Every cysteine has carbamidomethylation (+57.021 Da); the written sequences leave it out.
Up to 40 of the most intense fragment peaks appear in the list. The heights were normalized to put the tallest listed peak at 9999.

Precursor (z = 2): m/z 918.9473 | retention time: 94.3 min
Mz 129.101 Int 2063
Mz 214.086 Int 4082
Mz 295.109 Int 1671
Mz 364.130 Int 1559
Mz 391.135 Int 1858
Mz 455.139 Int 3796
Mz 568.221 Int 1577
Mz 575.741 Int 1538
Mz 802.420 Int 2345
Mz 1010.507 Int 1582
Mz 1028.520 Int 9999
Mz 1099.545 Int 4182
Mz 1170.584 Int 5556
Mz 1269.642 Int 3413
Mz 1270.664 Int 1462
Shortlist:
  FM[Oxidation]CLVAAPEGVEELQK | 0.90
Theoretical neutral mass: 1835.8798 Da; Backbone bonds with an ion: 7 of 15; Protein match: Uracil phosphoribosyltransferase (upp, A0ABM5M1W8); Taxon: Bacillus atrophaeus
Peak annotations: y7 802.420, y9 1028.520, y10 1099.545, y11 1170.584, y12 1269.642, b2 295.109, b3 455.139, b4 568.221, y1-H2O 129.101, y9-H2O 1010.507

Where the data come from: In terms of species, the sample is from Bacillus atrophaeus ATCC 9372. Experimental condition: strain: ATCC 9372; material: spores; extract: SDS-PAGE single band, trypsin digest. Digestion: trypsin. The instrument was Q Exactive HF.